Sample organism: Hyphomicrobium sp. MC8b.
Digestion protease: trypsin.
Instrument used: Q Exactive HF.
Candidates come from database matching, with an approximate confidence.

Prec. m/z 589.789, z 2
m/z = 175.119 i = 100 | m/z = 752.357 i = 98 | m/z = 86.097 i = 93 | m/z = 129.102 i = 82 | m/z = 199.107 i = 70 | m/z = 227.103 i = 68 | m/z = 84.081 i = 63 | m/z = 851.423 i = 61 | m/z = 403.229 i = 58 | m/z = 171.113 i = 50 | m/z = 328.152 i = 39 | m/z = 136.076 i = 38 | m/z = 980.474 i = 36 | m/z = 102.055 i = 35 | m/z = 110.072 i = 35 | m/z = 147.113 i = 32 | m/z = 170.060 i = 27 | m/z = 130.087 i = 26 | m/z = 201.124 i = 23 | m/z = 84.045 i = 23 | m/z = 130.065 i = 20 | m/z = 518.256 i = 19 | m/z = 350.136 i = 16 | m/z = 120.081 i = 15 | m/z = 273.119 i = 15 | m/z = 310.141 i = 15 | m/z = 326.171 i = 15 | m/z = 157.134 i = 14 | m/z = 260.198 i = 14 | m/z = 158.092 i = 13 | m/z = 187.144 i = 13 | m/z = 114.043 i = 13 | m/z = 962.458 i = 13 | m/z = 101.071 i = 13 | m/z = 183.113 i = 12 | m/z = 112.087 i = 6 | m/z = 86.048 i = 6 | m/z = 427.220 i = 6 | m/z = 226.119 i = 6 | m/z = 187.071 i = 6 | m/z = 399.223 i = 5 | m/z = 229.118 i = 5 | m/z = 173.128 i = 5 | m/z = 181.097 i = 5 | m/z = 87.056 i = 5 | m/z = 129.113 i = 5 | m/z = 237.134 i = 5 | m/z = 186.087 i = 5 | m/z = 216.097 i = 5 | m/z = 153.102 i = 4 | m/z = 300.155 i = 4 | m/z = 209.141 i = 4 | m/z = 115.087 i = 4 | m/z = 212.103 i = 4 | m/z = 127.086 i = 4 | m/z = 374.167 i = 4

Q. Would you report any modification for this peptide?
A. No modification to report.

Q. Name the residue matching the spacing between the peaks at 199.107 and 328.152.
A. The residue mass of glutamate (E) is 129.043, which matches the gap of 129.045.

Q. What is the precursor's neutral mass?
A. Using (m/z − 1.00728) × 2, the mass is 1177.563 Da.

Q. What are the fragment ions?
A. 84.05 = Imm-E-H2O; 86.10 = Imm-L/I; 102.06 = Imm-E; 112.09 = Imm-R-NH3; 129.11 = Imm-R; 136.08 = Imm-Y; 158.09 = y(1)-NH3; 171.11 = a(2); 175.12 = y(1); 181.10 = b(2)-H2O; 187.07 = int AD; 199.11 = b(2); 201.12 = int EV-CO; 227.10 = int PE; 229.12 = int EV; 273.12 = y(2)-NH3; 300.16 = a(3); 310.14 = b(3)-H2O; 326.17 = int PEV; 328.15 = b(3); 350.14 = int YAD; 399.22 = a(4); 403.23 = y(3); 427.22 = b(4); 518.26 = y(4); 752.36 = y(6); 851.42 = y(7); 962.46 = y(8)-H2O; 980.47 = y(8)

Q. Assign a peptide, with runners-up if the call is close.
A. TPEVYADIDR [secure, 99%]